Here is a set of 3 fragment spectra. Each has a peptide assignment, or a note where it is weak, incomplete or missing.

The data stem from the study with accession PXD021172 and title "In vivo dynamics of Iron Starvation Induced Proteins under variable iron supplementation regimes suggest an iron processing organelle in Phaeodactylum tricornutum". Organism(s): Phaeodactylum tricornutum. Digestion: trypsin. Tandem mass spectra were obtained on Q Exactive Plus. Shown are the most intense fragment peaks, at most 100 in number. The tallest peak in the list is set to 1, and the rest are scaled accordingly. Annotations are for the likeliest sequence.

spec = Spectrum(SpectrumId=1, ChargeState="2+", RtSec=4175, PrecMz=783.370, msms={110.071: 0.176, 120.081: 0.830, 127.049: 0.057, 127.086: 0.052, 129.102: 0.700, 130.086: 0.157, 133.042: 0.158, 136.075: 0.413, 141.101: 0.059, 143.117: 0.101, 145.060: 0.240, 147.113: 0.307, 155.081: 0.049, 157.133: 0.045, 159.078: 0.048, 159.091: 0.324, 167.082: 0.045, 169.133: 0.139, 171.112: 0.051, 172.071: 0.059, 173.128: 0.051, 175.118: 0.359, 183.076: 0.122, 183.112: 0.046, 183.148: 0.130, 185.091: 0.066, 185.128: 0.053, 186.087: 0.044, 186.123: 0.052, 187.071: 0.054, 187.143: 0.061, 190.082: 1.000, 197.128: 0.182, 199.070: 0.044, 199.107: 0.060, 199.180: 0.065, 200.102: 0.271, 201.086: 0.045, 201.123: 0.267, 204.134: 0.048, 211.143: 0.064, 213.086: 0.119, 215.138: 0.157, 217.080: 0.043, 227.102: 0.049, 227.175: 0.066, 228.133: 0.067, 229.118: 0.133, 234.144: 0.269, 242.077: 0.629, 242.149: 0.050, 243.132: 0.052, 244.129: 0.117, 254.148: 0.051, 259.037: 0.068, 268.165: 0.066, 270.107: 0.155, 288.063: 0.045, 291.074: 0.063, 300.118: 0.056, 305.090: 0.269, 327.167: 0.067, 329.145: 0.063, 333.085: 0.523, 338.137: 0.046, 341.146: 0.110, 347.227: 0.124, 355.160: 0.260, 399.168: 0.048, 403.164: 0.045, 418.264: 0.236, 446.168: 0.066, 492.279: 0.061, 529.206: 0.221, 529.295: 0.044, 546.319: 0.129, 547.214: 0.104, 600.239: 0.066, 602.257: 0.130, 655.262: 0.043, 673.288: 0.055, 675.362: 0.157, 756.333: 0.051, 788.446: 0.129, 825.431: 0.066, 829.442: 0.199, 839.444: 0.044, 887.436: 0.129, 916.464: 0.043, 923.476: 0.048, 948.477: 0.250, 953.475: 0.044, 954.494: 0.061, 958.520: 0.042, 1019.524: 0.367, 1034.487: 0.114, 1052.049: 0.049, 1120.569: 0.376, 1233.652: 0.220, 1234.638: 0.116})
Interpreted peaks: 129.102 y1-18, 333.085 b2, 1120.569 y10, 1019.524 y9, 147.113 y1, 234.144 y2, 305.090 a2, 948.477 y8, 145.060 a1, 418.264 y4, 529.206 b4-18, 1233.652 y11, 133.042 imm. C(cam), 675.362 y6, 130.086 y1-17, 788.446 y7, 546.319 y5, 347.227 y3, 547.214 b4, 446.168 b3, 600.239 b5-18, 329.145 internal EQA, 403.164 internal C(+57.02)LE, 529.295 y5-17
Top candidate: (+57.02)-DC(+57.02)LTAC(+57.02)LEQALSK - likely, 65%; else D(+57.02)C(+57.02)LTAC(+57.02)LEQALSK - unlikely, 25%
Positional isomers that this scan does not fully resolve.
Precursor neutral mass: 1564.725 Da

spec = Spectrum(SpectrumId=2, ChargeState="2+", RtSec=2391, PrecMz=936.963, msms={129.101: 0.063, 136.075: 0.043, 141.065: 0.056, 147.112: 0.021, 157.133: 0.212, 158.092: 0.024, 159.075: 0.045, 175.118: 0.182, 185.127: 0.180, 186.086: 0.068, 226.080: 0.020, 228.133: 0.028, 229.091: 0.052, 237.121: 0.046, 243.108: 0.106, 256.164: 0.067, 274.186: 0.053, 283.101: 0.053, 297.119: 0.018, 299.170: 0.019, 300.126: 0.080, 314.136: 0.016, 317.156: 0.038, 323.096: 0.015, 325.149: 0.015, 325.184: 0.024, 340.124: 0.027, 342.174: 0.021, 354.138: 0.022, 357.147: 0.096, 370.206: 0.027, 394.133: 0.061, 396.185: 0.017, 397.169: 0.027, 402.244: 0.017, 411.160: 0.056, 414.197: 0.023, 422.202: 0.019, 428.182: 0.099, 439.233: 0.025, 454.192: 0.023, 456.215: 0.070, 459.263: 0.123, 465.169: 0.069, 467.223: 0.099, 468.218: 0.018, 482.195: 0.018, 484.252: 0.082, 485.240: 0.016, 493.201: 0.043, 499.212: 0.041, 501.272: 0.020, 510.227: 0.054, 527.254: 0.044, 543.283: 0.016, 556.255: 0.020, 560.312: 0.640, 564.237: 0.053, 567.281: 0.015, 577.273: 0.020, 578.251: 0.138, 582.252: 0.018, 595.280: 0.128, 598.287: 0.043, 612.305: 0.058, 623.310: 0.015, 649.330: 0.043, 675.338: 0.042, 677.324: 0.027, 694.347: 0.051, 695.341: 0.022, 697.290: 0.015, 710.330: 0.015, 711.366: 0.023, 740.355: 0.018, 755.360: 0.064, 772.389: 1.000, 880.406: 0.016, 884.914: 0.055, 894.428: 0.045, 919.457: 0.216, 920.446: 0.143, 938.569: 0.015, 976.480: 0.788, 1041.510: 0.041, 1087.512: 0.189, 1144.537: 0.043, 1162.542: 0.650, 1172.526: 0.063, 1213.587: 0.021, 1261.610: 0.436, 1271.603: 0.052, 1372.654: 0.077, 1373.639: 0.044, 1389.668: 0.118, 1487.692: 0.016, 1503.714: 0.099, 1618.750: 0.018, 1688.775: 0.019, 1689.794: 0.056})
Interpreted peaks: 772.389 y7, 976.480 y9, 1162.542 y10, 560.312 y5, 1261.610 y11, 919.457 y8, 157.133 a2, 175.118 y1, 185.127 b2, 595.280 b6-17, 459.263 y4, 1389.668 y12, 243.108 internal NQ, 1503.714 y13, 467.223 b5-17, 357.147 internal NNQ, 484.252 b5, 300.126 internal ANN, 456.215 internal NNQV, 186.086 internal AN, 256.164 b3, 755.360 y7-17, 612.305 b6, 141.065 internal TG-18, 274.186 y2, 229.091 internal NN, 694.347 b7-17, 159.075 internal TG, 1144.537 y10-18, 675.338 y6, 499.212 internal PDTGQ, 228.133 internal QV, 370.206 b4, 158.092 y1-17, 414.197 internal QVE(+57.02), 695.341 y12^2+, 342.174 internal NQV, 1688.775 y15, 299.170 internal IAN, 396.185 internal QVE(+57.02)-18, 402.244 y3, 880.406 b8-17, 543.283 y5-17
Top candidate: AIANNQVE(+57.02)GFPDTGQVR - probable, 90%
Precursor neutral mass: 1871.911 Da

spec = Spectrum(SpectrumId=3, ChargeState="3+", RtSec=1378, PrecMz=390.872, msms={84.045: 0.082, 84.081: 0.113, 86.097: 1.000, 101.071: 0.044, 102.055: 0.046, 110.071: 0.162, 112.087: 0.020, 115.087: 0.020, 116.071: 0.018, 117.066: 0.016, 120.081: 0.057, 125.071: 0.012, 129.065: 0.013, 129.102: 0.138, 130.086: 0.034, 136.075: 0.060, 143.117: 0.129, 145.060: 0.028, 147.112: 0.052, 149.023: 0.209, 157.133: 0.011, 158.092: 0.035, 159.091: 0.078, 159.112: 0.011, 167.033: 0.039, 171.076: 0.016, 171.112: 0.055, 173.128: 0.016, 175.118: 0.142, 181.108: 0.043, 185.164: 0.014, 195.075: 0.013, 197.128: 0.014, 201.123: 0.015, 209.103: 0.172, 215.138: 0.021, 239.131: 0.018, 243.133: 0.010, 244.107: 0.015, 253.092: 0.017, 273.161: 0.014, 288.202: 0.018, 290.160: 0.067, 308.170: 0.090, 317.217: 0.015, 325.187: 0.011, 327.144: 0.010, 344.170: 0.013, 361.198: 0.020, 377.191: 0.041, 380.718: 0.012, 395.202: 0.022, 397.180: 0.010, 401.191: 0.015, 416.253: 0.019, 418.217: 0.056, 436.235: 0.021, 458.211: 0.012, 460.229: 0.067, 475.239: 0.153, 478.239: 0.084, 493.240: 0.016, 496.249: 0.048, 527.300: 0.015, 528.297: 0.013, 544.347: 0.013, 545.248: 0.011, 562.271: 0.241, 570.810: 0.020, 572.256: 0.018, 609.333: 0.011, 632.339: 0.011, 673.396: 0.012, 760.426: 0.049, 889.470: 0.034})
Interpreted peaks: 86.097 imm. L/I, 562.271 y5, 209.103 b2, 110.071 imm. H, 475.239 y4, 175.118 y1, 143.117 internal AV-28, 308.170 b3, 478.239 b5-18, 159.091 imm. W, 290.160 b3-18, 418.217 y3, 171.112 internal AV, 496.249 b5, 181.108 a2, 158.092 y1-17, 145.060 internal SG, 395.202 b4, 215.138 internal TL, 112.087 imm. R-17, 361.198 y2, 117.066 internal SG-28, 173.128 internal LS-28, 401.191 y3-17, 244.107 internal GW, 201.123 internal LS, 197.128 internal TL-18, 344.170 y2-17, 458.211 y4-17, 545.248 y5-17, 609.333 b6
Top candidate: HAVSTLSGGWR - confident, 99%
Precursor neutral mass: 1169.594 Da